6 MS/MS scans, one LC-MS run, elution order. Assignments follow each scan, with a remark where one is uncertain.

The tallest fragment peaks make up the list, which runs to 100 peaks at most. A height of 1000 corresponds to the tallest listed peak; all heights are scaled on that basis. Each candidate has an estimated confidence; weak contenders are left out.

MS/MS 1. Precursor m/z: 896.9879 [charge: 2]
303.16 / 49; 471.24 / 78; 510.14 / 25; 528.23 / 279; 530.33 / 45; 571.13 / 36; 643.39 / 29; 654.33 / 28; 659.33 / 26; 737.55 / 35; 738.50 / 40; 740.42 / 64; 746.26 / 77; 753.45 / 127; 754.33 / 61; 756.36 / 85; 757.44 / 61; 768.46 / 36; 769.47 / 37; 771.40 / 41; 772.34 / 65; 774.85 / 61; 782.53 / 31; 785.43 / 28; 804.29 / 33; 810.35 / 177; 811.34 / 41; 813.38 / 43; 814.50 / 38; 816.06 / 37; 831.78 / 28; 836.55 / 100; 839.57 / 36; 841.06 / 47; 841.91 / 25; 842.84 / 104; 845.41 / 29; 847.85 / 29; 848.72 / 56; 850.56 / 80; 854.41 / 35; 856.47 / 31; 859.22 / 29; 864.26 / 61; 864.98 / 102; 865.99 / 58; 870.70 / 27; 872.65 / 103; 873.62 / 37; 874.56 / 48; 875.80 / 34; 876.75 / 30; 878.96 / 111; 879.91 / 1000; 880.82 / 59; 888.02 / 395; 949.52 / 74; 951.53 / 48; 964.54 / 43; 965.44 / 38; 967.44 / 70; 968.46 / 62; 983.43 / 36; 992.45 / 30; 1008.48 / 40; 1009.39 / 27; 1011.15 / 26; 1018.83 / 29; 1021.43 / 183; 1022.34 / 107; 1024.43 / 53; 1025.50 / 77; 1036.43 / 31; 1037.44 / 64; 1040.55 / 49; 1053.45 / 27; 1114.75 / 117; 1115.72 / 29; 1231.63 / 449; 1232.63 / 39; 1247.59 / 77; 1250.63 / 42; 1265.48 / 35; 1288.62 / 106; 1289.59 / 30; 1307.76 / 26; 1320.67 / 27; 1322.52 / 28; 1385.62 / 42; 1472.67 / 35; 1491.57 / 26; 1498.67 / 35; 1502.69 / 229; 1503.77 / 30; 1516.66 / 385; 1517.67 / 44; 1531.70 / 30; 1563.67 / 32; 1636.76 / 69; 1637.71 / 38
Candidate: unknown

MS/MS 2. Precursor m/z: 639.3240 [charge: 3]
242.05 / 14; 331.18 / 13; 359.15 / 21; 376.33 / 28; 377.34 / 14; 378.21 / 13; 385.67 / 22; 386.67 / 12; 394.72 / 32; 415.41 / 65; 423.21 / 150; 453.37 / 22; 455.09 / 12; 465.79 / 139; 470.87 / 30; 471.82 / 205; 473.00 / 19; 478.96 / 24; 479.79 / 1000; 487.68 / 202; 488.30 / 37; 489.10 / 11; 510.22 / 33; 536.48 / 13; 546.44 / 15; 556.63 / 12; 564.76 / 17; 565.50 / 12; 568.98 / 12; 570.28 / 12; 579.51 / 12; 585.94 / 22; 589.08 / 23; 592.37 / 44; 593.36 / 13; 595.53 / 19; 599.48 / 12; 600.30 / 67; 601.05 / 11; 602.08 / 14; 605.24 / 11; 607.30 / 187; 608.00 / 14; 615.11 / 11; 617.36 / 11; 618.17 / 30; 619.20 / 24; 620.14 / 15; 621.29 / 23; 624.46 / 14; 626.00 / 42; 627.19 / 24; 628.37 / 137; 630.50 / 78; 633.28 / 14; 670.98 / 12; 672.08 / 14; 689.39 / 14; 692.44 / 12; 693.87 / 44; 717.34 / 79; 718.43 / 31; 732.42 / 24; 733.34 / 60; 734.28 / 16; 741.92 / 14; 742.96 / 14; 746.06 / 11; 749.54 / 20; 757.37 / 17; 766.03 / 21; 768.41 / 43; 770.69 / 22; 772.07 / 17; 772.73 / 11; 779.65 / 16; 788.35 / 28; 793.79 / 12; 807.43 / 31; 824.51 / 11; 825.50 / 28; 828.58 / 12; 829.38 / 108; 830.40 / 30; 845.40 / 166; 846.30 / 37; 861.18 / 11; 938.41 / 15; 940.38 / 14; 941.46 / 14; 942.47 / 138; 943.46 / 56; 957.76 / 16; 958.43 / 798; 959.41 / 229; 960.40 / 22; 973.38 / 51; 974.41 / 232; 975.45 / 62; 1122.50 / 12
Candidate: (tmt)-GEM(ox)GPAGIPGAP(ox)GLM(ox)GAR
Match confidence: 20%
Runners-up: (tmt)-GEM(ox)GP(ox)AGIPGAP(ox)GLMGAR, 10%; (tmt)-GEMGP(ox)AGIPGAP(ox)GLM(ox)GAR, 5%; other, 65%
The peaks do not settle the modification site.
Annotation, taking the likeliest candidate:
733.34 y7
479.79 y10^2
600.30 y13^2
717.34 b5
788.35 b6
845.40 b7
958.43 y10 or b8
718.43 b5 13C
734.28 y7 13C
846.30 b7 13C

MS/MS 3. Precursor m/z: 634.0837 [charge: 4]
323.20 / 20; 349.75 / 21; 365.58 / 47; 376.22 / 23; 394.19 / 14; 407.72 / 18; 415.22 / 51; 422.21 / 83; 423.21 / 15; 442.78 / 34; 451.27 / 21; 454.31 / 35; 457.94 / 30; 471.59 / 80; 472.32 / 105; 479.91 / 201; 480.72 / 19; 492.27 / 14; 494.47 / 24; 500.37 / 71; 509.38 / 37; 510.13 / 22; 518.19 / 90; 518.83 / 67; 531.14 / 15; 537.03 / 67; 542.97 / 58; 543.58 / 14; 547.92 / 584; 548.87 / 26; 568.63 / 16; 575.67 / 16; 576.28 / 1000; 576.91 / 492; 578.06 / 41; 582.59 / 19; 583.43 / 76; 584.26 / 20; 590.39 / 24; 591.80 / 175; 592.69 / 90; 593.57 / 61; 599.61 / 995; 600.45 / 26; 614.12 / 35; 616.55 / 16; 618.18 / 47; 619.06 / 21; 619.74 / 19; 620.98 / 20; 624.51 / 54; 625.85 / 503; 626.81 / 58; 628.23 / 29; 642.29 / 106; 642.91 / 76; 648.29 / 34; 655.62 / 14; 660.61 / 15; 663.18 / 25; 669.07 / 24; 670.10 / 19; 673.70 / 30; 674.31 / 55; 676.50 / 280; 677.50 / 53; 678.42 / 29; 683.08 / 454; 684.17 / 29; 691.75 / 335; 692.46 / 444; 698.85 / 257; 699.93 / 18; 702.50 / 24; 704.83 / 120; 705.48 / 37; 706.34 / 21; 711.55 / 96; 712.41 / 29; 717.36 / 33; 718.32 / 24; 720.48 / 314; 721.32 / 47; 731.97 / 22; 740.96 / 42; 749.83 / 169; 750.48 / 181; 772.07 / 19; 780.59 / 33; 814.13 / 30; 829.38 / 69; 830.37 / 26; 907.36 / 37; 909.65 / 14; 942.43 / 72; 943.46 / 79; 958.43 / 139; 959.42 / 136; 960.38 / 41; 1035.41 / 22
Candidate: GQHVPGSPFQFTVGPLGEGGAHK(tmt)
Match confidence: 99%
Runners-up: none
Annotation:
376.22 y1
547.92 y9^2
625.85 y11^2
676.50 y12^2
749.83 y13^2
704.83 y19^3
422.21 b4
576.28 b6
663.18 b7
907.36 b9
1035.41 b10
518.19 b10^2
591.80 b11^2
642.29 b12^2
691.75 b13^2
720.48 b14^2
683.08 b13-H2O^2
711.55 b14-H2O^2
423.21 b4 13C

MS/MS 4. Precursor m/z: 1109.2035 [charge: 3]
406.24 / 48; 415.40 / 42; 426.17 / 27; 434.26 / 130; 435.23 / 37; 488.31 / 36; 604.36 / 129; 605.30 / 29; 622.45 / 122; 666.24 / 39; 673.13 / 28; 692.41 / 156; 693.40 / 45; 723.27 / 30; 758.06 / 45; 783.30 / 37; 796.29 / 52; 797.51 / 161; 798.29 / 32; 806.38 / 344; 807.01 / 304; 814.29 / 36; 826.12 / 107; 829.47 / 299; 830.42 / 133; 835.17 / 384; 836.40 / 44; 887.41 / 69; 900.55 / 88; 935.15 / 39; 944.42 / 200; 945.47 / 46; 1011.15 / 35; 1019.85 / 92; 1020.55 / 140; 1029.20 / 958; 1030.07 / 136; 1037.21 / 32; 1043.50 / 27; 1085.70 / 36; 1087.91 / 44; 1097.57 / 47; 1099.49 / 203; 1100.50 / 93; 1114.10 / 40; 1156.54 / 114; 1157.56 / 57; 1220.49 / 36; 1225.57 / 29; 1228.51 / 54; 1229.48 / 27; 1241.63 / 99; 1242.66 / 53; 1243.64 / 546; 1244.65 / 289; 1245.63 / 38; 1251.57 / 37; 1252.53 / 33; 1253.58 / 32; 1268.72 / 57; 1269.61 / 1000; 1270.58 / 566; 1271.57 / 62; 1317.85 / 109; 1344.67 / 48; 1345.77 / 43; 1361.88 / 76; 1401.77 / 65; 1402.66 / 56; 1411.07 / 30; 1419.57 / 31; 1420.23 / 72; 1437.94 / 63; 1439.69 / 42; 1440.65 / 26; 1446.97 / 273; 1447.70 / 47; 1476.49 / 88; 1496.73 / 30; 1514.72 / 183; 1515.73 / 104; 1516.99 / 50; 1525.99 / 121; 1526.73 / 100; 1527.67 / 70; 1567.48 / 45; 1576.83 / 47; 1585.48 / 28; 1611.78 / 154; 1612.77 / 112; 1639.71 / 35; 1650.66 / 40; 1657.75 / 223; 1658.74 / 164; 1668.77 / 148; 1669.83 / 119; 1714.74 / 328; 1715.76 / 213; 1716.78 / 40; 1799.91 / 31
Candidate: (tmt)-GFP(ox)GP(ox)P(ox)GPDGLP(ox)GSMGPP(ox)GTP(ox)SVDHGFLVTR
Match confidence: 65%
Runners-up: (tmt)-GFP(ox)GPP(ox)GP(ox)DGLP(ox)GSMGPP(ox)GTP(ox)SVDHGFLVTR, 10%; other, 25%
The peaks do not settle the modification site.
Annotation, taking the likeliest candidate:
488.31 y4
692.41 y6
829.47 y7
1043.50 y9
1243.64 y11
622.45 y11^2
1344.67 y12
1401.77 y13
1514.72 y14
1611.78 y15
806.38 y15^2
1668.77 y16
835.17 y16^2
1799.91 y17
900.55 y17^2
1029.20 y20^2
1085.70 y21^2
1114.10 y22^2
1446.97 y29^2
434.26 b2
604.36 b4
887.41 b7
1099.49 b9
1156.54 b10
1269.61 b11
1439.69 b13
1526.73 b14
1657.75 b15
1714.74 b16
1317.85 b25^2
1419.57 b27^2
1476.49 b28^2
1525.99 b29^2
1225.57 y11-H2O
1496.73 y14-H2O
797.51 y15-H2O^2
826.12 y16-H2O^2
1251.57 b11-H2O
1639.71 b15-H2O
406.24 a2
1241.63 a11
944.42 y8 or y18^2
435.23 b2 13C
605.30 b4 13C
693.40 y6 13C
1100.50 b9 13C
1157.56 b10 13C
1244.65 y11 13C
1252.53 b11-H2O 13C
1270.58 b11 13C
1345.77 y12 13C
1402.66 y13 13C
1440.65 b13 13C
1515.73 y14 13C
1527.67 b14 13C
1612.77 y15 13C
1658.74 b15 13C
1669.83 y16 13C
1715.76 b16 13C

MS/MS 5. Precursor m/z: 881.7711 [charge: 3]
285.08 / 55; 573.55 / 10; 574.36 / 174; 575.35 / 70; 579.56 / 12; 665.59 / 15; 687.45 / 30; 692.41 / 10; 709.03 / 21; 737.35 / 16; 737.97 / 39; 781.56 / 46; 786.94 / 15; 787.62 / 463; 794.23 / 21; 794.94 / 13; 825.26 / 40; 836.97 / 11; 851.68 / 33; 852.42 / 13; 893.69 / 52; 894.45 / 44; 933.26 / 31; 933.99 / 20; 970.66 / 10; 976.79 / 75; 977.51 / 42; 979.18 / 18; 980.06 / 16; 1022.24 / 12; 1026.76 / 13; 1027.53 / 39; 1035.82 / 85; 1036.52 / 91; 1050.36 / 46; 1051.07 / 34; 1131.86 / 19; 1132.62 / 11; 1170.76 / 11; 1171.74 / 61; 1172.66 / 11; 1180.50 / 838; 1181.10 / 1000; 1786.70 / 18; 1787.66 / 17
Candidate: NGLPYFSYDLGSGDTHTMIPTK(tmt)
Match confidence: 99%
Runners-up: none
Annotation:
574.36 y3
687.45 y4
709.03 y11^2
851.68 y14^2
933.26 y15^2
976.79 y16^2
1050.36 y17^2
1180.50 y19^2
285.08 b3
1035.82 b19^2
575.35 y3 13C

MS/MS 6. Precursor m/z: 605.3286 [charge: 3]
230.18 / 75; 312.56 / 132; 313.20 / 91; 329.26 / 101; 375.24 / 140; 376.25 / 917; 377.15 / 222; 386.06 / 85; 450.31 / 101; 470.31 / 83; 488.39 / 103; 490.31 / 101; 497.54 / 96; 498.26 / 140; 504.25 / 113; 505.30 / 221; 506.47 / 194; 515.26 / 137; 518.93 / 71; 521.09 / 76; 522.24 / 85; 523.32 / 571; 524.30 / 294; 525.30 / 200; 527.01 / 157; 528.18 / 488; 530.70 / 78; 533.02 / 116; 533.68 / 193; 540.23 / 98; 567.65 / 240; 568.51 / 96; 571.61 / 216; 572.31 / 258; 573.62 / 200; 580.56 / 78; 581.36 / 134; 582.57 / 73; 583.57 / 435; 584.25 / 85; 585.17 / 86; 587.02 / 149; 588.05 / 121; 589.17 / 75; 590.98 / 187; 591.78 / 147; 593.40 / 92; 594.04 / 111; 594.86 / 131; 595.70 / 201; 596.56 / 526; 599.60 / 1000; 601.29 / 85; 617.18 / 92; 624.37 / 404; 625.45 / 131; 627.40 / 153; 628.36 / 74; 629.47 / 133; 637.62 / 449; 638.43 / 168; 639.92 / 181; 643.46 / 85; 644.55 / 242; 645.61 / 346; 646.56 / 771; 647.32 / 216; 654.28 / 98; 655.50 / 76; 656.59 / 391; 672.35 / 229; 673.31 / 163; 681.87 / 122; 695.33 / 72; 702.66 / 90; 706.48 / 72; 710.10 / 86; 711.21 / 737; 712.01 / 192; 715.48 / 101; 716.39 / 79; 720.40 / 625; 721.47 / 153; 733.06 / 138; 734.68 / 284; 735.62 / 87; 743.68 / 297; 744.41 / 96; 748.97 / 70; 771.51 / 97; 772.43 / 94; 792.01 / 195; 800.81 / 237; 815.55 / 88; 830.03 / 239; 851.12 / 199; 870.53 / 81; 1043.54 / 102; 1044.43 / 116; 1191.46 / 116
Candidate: TLNPVFNEQFTFK(tmt)
Match confidence: 99%
Runners-up: none
Annotation:
376.25 y1
523.32 y2
624.37 y3
771.51 y4
645.61 y8^2
695.33 y9^2
743.68 y10^2
329.26 b3
672.35 b6
1043.54 b9
522.24 b9^2
595.70 b10^2
646.56 b11^2
505.30 y2-H2O
637.62 b11-H2O^2
599.60 precursor-H2O^3
377.15 y1 13C
625.45 y3 13C

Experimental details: This one is from Homo sapiens. Cleavage enzyme: trypsin. Setup: Orbitrap Fusion, CID. MS2 resolution: low (0.5 m/z tolerance).